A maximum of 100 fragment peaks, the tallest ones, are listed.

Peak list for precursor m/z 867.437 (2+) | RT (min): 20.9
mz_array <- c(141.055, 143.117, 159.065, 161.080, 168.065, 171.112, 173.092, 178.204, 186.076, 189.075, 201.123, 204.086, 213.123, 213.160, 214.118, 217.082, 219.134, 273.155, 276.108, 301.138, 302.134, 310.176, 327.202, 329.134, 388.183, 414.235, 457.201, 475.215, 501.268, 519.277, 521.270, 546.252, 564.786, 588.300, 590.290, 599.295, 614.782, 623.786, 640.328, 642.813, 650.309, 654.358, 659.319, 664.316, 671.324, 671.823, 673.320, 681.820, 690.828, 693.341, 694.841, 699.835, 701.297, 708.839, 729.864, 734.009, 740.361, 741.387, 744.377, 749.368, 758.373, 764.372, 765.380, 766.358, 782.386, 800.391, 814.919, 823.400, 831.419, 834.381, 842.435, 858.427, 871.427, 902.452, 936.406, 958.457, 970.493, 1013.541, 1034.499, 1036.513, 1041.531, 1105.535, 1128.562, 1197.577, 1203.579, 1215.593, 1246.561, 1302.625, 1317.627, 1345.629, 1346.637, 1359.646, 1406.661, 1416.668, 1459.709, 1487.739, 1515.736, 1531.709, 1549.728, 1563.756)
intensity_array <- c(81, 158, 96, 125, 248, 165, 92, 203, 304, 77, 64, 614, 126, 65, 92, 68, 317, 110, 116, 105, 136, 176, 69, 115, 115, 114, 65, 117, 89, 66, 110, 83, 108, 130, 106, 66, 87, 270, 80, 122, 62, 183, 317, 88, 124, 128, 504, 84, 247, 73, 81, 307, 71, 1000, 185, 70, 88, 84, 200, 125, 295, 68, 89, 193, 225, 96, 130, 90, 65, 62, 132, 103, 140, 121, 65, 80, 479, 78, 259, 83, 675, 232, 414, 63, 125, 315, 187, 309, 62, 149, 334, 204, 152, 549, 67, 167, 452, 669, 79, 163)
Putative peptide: AVPRTESTQASSSGGVLS, probability 0.99
Mods: none | Bond coverage: 13 of 17 | Source protein: Alpha-MPP (LOC112290603, A9RZ38) | Position in protein: 32-49 | Organism: Physcomitrium patens | Observed mass: 1732.859 Da | Residues the ladder does not order: A1-V2, P3-E6
Annotated peaks: y2 (219.134); y6 (519.277); y8 (693.341); y9 (764.372); y16 (1563.756); y16^2+ (782.386); b2 (171.112); b6 (654.358); b7 (741.387); b8 (842.435); b9 (970.493); b10 (1041.531); b10^2+ (521.270); b11 (1128.562); b11^2+ (564.786); b12 (1215.593); b13 (1302.625); b14 (1359.646); b15 (1416.668); b15^2+ (708.839); b16 (1515.736); b16^2+ (758.373); b17^2+ (814.919); y2-18 (201.123); y5-18 (414.235); y6-18 (501.268); y7-18 (588.300); y17-17^2+ (823.400); b12-18 (1197.577); b12-18^2+ (599.295); b13-18^2+ (642.813); b14-18^2+ (671.324); b15-18^2+ (699.835); b16-18^2+ (749.368); a2 (143.117); a10 (1013.541); a16 (1487.739); p-18^2+ (858.427); int. VL (213.160); int. GGV (214.118); int. ES (217.082); int. GGVL (327.202); int. STQA (388.183); b14-18^2+ isotope (671.823)

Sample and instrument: Taxonomy: Physcomitrium patens. Peptidomic mass spectrometry of the moss Physcomitrella patens was used to validate translation of small open reading frames predicted in long non-coding RNAs. Sample conditions: material: gametophore; extract: endogenous peptides. Which protease was used? None; the peptides were measured undigested. For these measurements the instrument was Q Exactive HF and fragmentation was done by HCD.